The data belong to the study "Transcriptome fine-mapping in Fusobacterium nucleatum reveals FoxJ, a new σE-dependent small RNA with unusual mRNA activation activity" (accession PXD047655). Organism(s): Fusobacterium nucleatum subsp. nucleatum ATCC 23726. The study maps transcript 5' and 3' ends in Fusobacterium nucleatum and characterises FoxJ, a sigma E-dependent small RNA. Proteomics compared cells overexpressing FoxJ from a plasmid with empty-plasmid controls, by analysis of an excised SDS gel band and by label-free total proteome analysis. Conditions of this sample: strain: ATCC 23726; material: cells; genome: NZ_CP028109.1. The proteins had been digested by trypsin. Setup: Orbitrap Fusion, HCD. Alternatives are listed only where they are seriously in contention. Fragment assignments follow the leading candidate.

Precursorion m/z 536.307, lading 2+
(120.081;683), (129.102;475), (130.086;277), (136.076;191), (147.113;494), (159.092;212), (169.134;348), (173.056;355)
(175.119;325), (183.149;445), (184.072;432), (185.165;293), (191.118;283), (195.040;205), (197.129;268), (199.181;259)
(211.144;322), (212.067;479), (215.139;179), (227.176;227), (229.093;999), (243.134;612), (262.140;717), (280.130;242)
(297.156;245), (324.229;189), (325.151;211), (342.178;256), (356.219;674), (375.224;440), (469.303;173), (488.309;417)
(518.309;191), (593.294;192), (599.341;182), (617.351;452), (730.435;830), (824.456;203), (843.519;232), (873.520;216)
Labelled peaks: 147.113 is y1 +K, 262.140 is y2 +D, 375.224 is y3 +I, 488.309 is y4 +L, 617.351 is y5 +E, 730.435 is y6 +L, 843.519 is y7 +I, 229.093 is b2 +NN, 342.178 is b3 +I, 129.102 is y1-H2O, 130.086 is y1-NH3, 599.341 is y5-H2O, 212.067 is b2-NH3, 325.151 is b3-NH3, 199.181 is int. IL-CO, 215.139 is int. LE-CO, 227.176 is int. IL, 243.134 is int. LE, 356.219 is int. ILE, 469.303 is int. ILEL
Likeliest peptide: NNILELIDK [99%]
Modifications: none
Intensity explained: 59%
Bonds covered: 7 of 8
Taxon: Fusobacterium nucleatum
Neutral mass: 1070.599 Da
Order taken from the database: none